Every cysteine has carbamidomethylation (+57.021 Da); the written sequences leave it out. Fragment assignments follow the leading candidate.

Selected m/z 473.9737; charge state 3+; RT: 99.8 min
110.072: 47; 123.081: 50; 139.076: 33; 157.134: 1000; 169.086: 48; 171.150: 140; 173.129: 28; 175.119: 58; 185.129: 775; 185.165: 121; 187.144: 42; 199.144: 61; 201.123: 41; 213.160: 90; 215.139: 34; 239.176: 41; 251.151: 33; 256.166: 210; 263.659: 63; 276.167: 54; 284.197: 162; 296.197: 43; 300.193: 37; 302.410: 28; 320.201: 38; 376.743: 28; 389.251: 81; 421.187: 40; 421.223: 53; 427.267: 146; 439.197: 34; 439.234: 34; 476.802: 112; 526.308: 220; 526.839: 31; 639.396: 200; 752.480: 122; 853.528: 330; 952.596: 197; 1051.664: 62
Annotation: 175.119: y1 +R | 276.167: y2 +T | 389.251: y3 +L | 526.308: y4 +H | 263.659: y4^2 | 639.396: y5 +L | 320.201: y5^2 | 752.480: y6 +L | 376.743: y6^2 | 853.528: y7 +T | 427.267: y7^2 | 952.596: y8 +V | 476.802: y8^2 | 1051.664: y9 +V | 185.129: b2 +AL | 256.166: b3 +A | 157.134: a2 | 171.150: internal VV-CO | 173.129: internal VT-CO | 185.165: internal LV-CO | 187.144: internal TL-CO | 199.144: internal VV | 201.123: internal VT | 213.160: internal LV | 215.139: internal TL | 251.151: internal LH | 284.197: internal ALV | 300.193: internal VVT | 110.072: H immonium
Peptide: ALALVVTLLHLTR, 99%
Modifications: none | Molecular formula: C66H118N18O16 | Precursor mass error: +1.4 ppm | Cleavages seen: 11 of 12 | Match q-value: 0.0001 | Protein match: CCN family member 1 (CCN1, O00622) | Stretches of unproven order: A1-L2

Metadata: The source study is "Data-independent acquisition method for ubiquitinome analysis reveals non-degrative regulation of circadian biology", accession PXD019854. The material is from Homo sapiens. Experimental condition: strain: U2OS; material: cells; treatment: MG132 (proteasome inhibitor); dose: 10 µM; time: 4 h; medium: DMEM with 10% fetal bovine serum; extract: diGly (K-ε-GG) antibody enrichment; fraction: pool P2. Protease: trypsin. Fragmentation was carried out by HCD, with Q Exactive as the instrument.